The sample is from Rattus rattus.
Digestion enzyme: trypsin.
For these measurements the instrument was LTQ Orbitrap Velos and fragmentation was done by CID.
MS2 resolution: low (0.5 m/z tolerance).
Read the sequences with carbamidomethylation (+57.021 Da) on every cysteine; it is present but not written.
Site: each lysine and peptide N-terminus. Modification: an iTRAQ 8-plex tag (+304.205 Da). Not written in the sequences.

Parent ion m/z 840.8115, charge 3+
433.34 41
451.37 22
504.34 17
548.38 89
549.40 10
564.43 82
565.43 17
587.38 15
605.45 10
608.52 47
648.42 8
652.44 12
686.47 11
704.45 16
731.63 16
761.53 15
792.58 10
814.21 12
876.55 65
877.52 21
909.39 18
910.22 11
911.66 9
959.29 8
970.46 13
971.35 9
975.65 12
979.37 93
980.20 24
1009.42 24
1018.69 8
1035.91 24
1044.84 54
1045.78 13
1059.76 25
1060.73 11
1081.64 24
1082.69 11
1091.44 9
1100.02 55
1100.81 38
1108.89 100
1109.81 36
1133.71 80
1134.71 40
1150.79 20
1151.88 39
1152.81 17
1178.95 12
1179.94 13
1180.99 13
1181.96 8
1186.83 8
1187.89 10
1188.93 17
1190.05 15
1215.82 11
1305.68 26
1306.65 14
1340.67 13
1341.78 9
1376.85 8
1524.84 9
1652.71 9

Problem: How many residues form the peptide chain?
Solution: 18 residues in total.

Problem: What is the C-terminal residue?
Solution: The residue is lysine (K).

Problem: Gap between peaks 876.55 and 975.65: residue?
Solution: Between the peaks lies a gap of 99.10, matching valine (V), for which the residue mass is 99.07.

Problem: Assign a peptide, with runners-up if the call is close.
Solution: QATVGDVNTDRPGLLDLK [very strong]

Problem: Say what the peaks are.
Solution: 433.34 -> b1 | 451.37 -> y1 | 504.34 -> b2 | 564.43 -> y2 | 565.43 -> y2 13C | 605.45 -> b3 | 608.52 -> y8²⁺ | 686.47 -> b4-H2O | 704.45 -> b4 | 731.63 -> b11²⁺ | 761.53 -> b5 | 792.58 -> y4 | 814.21 -> y12-H2O²⁺ | 876.55 -> b6 | 877.52 -> b6 13C | 909.39 -> y14²⁺ | 975.65 -> b7 | 979.37 -> b16²⁺ | 1009.42 -> y16²⁺ | 1035.91 -> b17²⁺ or y17-H2O²⁺ | 1044.84 -> y17²⁺ | 1059.76 -> y7 | 1060.73 -> y7 13C | 1215.82 -> y8 | 1305.68 -> b10 | 1306.65 -> b10 13C

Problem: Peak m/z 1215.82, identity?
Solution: The signal at m/z 1215.82 corresponds to y8, namely the last 8 residues (RPGLLDLK), charge 1+.

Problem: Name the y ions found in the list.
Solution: y1, y2, y4, y7, y8, y14, y16 and y17.

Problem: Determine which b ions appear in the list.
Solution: b1, b2, b3, b4, b5, b6, b7, b10, b11 and b16.